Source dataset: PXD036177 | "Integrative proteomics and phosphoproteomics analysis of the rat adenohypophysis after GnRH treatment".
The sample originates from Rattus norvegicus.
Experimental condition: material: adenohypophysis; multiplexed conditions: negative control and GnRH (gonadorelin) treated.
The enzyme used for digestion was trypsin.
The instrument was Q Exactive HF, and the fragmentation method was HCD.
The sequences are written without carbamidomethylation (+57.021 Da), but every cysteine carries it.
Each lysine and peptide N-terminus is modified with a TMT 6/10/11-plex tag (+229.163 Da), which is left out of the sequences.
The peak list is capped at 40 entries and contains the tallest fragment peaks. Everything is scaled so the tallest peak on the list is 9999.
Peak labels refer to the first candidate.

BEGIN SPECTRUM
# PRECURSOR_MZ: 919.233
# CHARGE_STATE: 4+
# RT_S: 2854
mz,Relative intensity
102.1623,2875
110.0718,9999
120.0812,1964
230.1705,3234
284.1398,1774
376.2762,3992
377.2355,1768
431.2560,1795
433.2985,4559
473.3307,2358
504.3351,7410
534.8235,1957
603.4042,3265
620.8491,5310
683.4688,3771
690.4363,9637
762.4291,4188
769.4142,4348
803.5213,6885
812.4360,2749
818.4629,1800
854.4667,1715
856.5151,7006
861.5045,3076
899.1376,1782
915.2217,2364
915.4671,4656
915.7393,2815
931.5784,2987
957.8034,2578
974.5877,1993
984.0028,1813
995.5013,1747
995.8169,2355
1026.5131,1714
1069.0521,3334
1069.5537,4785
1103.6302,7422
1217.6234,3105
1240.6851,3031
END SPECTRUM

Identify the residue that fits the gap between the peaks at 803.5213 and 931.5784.
The separation is 128.0571, consistent with glutamine (Q) at residue mass 128.0586.

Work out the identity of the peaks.
mz,ion
376.2762,y(1)
433.2985,y(2)
504.3351,y(3)
603.4042,y(4)
690.4363,y(5)
803.5213,y(6)
931.5784,y(7)
534.8235,y(8)++
769.4142,y(12)++
854.4667,y(14)++
1026.5131,y(17)++
1217.6234,y(20)++
377.2355,b(1)
762.4291,b(5)
861.5045,b(6)
974.5877,b(7)
1103.6302,b(8)
1240.6851,b(9)
620.8491,b(9)++
984.0028,b(15)++
1069.0521,b(17)++
957.8034,b(23)+++
995.5013,b(24)+++
284.1398,internal PW
110.0718,H immonium
120.0812,F immonium
230.1705,whole tag
1069.5537,b(17)++ isotope

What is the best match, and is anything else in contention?
#1 FSAVQVLEHPWVNDDGLPENEHQLSVAGK, confident, 99%